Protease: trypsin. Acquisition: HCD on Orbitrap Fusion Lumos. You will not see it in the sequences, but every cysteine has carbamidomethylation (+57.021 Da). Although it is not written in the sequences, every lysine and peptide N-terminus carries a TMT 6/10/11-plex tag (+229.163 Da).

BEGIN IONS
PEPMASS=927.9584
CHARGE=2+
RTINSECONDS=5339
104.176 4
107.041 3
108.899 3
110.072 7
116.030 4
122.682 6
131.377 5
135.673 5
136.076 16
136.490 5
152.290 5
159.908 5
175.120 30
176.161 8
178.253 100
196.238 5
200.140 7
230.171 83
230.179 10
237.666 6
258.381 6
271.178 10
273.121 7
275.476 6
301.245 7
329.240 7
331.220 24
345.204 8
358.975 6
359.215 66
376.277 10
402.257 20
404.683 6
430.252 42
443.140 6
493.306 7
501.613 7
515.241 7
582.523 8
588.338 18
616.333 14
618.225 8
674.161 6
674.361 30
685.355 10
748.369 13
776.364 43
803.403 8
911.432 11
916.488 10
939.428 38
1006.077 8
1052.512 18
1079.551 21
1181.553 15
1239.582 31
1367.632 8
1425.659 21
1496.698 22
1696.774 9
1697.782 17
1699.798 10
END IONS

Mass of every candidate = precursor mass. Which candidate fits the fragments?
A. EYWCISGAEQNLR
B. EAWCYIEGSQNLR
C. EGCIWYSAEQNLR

The answer is EAWCYIEGSQNLR, option B.

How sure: almost certain
Ions assigned: 230.17 (cleaved tag), 359.22 (b1), 776.36 (b4), 430.25 (b2), 939.43 (b5), 1239.58 (y10), 175.12 (y1), 674.36 (y6), 331.22 (a1), 1496.70 (y12), 1079.55 (y9), 1425.66 (y11), 402.26 (a2), 588.34 (a3), 1052.51 (b6), 136.08 (Y immonium), 1181.55 (b7), 616.33 (b3), 748.37 (a4), 911.43 (a5), 271.18 (y2-NH3), 916.49 (y8), 803.40 (y7), 273.12 (internal-GSQ)